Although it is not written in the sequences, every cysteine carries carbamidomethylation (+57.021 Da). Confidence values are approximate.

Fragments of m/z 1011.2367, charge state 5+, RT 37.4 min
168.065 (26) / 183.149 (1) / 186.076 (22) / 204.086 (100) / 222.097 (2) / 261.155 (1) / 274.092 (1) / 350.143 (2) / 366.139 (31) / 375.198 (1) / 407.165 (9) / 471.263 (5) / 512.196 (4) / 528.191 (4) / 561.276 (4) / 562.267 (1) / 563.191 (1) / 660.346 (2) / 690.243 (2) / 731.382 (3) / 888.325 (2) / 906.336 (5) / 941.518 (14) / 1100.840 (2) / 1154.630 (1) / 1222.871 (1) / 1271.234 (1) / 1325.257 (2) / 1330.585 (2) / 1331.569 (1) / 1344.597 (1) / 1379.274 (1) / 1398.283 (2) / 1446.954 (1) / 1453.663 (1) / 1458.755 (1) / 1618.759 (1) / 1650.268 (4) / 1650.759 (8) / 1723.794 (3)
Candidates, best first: unassigned
Measured neutral mass: 5051.147 Da

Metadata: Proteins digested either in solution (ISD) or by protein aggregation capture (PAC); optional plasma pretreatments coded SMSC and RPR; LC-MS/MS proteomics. Protease: trypsin. Dissociation method: HCD.